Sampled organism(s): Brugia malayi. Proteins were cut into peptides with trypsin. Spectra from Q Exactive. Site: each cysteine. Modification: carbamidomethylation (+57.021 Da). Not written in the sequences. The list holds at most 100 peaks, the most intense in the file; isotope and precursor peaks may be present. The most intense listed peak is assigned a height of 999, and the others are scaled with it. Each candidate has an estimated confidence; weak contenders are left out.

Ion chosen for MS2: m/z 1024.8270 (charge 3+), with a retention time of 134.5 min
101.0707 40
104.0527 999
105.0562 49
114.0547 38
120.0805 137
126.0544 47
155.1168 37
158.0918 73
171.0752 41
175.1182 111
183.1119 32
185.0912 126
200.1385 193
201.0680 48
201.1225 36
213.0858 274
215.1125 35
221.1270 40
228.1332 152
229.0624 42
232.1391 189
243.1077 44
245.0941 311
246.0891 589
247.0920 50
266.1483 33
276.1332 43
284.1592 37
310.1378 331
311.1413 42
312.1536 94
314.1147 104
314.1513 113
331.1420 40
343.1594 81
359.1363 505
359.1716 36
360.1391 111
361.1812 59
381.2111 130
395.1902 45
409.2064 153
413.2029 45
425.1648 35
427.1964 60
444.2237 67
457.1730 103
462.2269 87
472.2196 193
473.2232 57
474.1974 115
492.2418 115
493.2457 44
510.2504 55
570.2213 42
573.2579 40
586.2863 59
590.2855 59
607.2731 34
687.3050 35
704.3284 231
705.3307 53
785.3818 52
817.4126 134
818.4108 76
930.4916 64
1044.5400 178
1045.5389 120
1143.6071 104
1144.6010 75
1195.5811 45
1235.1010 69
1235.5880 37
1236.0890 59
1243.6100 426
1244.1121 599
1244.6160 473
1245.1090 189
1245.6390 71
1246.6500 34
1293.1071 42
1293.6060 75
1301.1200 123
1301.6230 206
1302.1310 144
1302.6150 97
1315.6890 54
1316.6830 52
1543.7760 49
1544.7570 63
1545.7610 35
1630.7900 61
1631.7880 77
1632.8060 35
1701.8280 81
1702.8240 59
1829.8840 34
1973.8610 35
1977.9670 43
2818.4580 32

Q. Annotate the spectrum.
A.
y1+ +R: 175.1182
y2+ +G: 232.1391
y3+ +E: 361.1812
y4+ +T: 462.2269
y5+ +Q: 590.2855
y6+ +N: 704.3284
y7+ +I: 817.4126
y7++: 409.2064
y8+ +I: 930.4916
y9+ +N: 1044.5400
y10+ +V: 1143.6071
y12+ +AT: 1315.6890
y15+ +GGN: 1543.7760
y16+ +S: 1630.7900
y17+ +A: 1701.8280
y18+ +Q: 1829.8840
y24++: 1243.6100
y25++ +D: 1301.1200
b1+ +[Acetyl]-A: 114.0547
b2+ +M: 245.0941
b3+ +N: 359.1363
b4+ +I: 472.2196
y1-NH3+: 158.0918
y2-NH3+: 215.1125
y5-NH3+: 573.2579
y6-NH3+: 687.3050
y24-NH3++: 1235.1010
b5-NH3+: 570.2213
a3+: 331.1420
a4+: 444.2237
internal-VT-H2O: 183.1119
internal-DP-CO: 185.0912
internal-NI-CO: 200.1385
internal-VT: 201.1225
internal-DP: 213.0858
internal-NI: 228.1332
internal-NQ: 243.1077
internal-MN: 246.0891
internal-FQ: 276.1332
internal-DPP: 310.1378
internal-PDV: 312.1536
internal-NID: 343.1594
internal-MNI: 359.1716
internal-PDVT: 413.2029
internal-DPPD: 425.1648
internal-MNID: 474.1974
internal-PPDVT: 510.2504
imm. Q: 101.0707
imm. M: 104.0527
imm. F: 120.0805
imm. M isotope: 105.0562
internal-MN isotope: 247.0920
internal-DPP isotope: 311.1413
b3+ isotope: 360.1391
b4+ isotope: 473.2232
y6+ isotope: 705.3307
y7+ isotope: 818.4108
y9+ isotope: 1045.5389
y10+ isotope: 1144.6010
y24++ isotope: 1244.1121
y24++ 2nd isotope: 1244.6160
y24++ 3rd isotope: 1245.1090
y25++ isotope: 1301.6230
y25++ 2nd isotope: 1302.1310
y12+ isotope: 1316.6830
y16+ isotope: 1631.7880
y17+ isotope: 1702.8240

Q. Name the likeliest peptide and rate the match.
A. [Acetyl]-AMNIDPPDVTFQASGGNATVNIINQTEGR (99%)